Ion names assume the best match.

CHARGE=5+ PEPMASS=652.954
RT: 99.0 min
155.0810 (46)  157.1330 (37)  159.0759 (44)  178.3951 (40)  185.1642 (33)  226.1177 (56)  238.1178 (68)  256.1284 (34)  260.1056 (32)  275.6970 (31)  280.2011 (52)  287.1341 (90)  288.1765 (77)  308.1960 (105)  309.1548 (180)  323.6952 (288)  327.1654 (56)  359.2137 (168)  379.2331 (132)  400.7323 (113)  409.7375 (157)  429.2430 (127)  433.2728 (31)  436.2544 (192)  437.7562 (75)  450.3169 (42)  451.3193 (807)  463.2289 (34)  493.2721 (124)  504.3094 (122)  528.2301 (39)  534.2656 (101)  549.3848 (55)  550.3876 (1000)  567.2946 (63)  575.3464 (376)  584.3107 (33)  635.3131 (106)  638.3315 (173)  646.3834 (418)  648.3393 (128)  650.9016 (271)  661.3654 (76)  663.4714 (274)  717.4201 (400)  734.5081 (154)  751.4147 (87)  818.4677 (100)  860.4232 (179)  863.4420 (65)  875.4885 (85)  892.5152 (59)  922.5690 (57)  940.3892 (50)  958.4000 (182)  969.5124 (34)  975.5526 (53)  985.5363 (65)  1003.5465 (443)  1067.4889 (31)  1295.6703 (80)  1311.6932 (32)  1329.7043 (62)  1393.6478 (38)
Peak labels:
ion	m/z
y1	451.32
y2	550.39
y2^2	275.70
y3	663.47
y4	734.51
y6	922.57
y10^2	650.90
b2	433.27
b3	504.31
b4	575.35
b5	646.38
b6	717.42
b7	818.47
b8	875.49
b9	1003.55
b13	1329.70
b9-18	985.54
b13-18	1311.69
a9	975.55
int PG	155.08
int TG	159.08
int QP	226.12
int PGT-18	238.12
int PGT	256.13
int AGM	260.11
int TGQ	287.13
int PPL	308.20
int PGTA	327.17
int APPL	379.23
int PPLAG	436.25
int PPLAGM	567.29
Top candidate: (tmtpro)-GAAAAATGQPGTAPAGT(ph)PGAPPLAGMAIVK(tmtpro) (strong, 95%)
Molecular formula: C128[13C]14H237N34[15N]4O44PS
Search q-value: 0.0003
Source protein: Transcription intermediary factor 1-beta (TRIM28, Q13263)
Position in protein: 525-554
Taxon: Homo sapiens
Residues the ladder does not order: G1-A2, P10-A13, P14-A20, P21-A24, G25-M26

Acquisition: Taxon: Homo sapiens. Sample conditions: extract: phosphopeptide enrichment (Fe-NTA). enzyme=trypsin. Fragmentation was carried out by HCD, with Orbitrap Fusion Lumos as the instrument.